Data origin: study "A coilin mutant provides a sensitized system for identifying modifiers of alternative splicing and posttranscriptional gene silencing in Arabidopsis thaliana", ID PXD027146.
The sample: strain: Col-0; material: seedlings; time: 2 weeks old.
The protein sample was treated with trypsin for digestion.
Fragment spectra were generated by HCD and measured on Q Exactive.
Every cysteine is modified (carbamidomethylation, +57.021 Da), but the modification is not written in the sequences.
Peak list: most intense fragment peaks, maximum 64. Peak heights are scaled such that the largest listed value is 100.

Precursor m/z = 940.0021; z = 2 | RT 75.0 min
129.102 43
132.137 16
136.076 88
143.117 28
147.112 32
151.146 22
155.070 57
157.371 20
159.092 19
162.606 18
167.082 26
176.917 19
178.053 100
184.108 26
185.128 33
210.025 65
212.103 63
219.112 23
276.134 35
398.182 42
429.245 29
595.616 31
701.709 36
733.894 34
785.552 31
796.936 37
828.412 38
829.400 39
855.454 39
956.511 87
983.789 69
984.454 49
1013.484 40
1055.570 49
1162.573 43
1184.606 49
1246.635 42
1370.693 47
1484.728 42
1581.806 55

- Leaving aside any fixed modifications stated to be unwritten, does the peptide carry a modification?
  No, none.

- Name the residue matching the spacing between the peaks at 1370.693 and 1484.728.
  The interval measures 114.035 and matches asparagine (N), residue mass 114.043.

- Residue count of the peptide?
  16 amino acid residues.

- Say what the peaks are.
  147.112 = y1; 855.454 = y7; 956.511 = y8; 1055.570 = y9; 1184.606 = y10; 1370.693 = y11; 1484.728 = y12; 1581.806 = y13; 185.128 = b2; 129.102 = y1-H2O; 398.182 = PNW internal; 136.076 = immonium Y; 159.092 = immonium W

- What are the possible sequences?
  LAIPNWEVTGFVEYIK
Est. probability: 99%

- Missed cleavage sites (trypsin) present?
  Missed cleavages: none.

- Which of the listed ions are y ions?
  y1, y7, y8, y9, y10, y11, y12 and y13.

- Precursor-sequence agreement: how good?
  The calculated value is m/z 940.0036, and the resulting error is -1.6 ppm.